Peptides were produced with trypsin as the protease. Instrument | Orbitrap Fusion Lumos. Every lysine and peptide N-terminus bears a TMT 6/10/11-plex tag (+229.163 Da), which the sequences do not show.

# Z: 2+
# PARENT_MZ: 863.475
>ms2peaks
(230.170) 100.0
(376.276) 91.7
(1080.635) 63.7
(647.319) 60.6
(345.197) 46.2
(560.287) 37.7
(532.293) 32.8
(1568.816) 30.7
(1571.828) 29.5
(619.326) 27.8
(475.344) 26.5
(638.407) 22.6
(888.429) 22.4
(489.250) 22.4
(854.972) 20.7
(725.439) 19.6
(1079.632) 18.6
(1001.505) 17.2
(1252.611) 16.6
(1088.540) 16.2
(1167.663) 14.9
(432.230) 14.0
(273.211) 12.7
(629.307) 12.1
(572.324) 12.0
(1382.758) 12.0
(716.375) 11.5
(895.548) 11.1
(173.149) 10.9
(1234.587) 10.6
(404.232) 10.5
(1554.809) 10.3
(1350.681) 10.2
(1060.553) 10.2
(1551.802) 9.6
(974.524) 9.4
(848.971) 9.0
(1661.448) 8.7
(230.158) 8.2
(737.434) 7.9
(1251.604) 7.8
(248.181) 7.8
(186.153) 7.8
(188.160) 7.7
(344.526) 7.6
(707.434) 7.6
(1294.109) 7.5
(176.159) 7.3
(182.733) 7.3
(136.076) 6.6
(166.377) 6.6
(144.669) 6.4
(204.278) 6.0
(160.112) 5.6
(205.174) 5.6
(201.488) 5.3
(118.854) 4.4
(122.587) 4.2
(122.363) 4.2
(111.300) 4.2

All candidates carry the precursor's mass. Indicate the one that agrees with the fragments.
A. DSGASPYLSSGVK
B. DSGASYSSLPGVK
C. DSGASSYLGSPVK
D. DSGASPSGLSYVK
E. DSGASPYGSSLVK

Option: D; peptide: DSGASPSGLSYVK. Totals of matched b and y ions: 10 for A, 10 for B, 10 for C, 16 for D and 10 for E.

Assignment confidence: confident
Annotated peaks: {"immonium Y": 136.08, "whole tag": 230.17, "b1": 345.20, "y1": 376.28, "a2": 404.23, "b2": 432.23, "y2": 475.34, "b3": 489.25, "a4": 532.29, "b4": 560.29, "a5": 619.33, "b5-H2O": 629.31, "y3": 638.41, "b5": 647.32, "y4-H2O": 707.43, "y4": 725.44, "b8": 888.43, "y6": 895.55, "b9": 1001.51, "a10": 1060.55, "y8": 1079.63, "b10": 1088.54, "b11": 1251.60, "b12": 1350.68}